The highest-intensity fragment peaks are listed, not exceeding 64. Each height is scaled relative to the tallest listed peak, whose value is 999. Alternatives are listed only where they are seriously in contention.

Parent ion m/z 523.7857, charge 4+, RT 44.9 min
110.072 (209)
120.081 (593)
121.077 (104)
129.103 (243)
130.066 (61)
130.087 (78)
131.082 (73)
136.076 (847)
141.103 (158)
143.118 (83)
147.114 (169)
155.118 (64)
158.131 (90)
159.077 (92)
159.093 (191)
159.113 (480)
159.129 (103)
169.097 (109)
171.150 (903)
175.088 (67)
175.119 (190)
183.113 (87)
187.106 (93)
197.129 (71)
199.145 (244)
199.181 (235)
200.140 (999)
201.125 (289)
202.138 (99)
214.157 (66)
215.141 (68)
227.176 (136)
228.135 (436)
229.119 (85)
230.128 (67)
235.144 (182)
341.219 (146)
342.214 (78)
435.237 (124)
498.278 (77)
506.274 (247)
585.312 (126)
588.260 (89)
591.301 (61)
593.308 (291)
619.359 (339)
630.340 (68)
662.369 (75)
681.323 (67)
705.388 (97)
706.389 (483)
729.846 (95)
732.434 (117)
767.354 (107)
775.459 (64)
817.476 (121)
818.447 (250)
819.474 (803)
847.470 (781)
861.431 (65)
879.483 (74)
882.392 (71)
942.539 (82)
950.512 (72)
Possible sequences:
  SVQLSNLHTATELLSHSVR, 0.90
PTMs: none | Chemical formula: C89H150N28O30 | Monoisotopic mass: 2091.1073 Da | Mass error: +3.1 ppm | Intensity explained: 11% | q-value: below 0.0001
Peaks accounted for: 175.12 is y1 +R; 498.28 is y4 +HSV; 585.31 is y5 +S; 187.11 is b2 +SV; 879.48 is b8; 169.10 is b2-H2O; 950.51 is b18-H2O 2+; 159.11 is a2; 110.07 is imm H

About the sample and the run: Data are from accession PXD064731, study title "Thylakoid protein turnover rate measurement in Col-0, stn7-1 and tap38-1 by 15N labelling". The sample was sourced from Arabidopsis thaliana. The sample: strain: Col-0; genotype: wild type; treatment: 15N metabolic labelling. Digestion was done with trypsin. Fragmentation was carried out by HCD, with Orbitrap Exploris 240 as the instrument.